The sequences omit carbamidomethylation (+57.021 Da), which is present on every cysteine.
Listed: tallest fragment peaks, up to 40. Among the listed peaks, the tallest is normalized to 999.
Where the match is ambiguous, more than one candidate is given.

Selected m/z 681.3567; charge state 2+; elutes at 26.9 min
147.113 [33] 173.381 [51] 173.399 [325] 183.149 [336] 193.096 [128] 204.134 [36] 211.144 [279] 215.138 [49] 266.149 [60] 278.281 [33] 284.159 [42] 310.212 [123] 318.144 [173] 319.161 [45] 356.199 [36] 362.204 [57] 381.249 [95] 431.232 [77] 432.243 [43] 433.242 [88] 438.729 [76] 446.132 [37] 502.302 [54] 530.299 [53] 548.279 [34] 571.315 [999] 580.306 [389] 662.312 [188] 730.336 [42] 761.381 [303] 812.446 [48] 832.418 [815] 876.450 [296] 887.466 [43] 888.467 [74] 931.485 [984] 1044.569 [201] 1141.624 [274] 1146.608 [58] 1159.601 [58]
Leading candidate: GYPIVAVNDANTK (confidence 99%)
PTMs: none; Calculated monoisotopic mass: 1360.6987 Da; Matched intensity: 74%; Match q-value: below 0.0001; Protein match: Adenosylhomocysteinase (ahcY, A0A0D8FXT6); Protein positions: 168-180; Organism: Ferrimicrobium acidiphilum; Measured neutral mass: 1360.699 Da; Peptide ends: one end was not made by the enzyme
Identified fragments:
y1 147.113
y3 362.204
y4 433.242
y6 662.312
y7 761.381
y8 832.418
y9 931.485
y10 1044.569
y11 1141.624
y11(2+) 571.315
b3 318.144
b4 431.232
b5 530.299
a2 193.096
a5 502.302
int(PI-28) 183.149
int(PI) 211.144
int(PIV) 310.212
int(PIVA) 381.249

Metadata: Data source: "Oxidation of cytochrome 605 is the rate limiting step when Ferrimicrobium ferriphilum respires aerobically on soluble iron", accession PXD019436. Taxonomy: Ferrimicrobium acidiphilum DSM 19497. Experimental condition: run type: fraction series; strain: DSM 19497; material: cells; fraction: basic reverse phase fraction 07. Peptides were produced with trypsin as the protease. Instrument and fragmentation method: Orbitrap Fusion, HCD.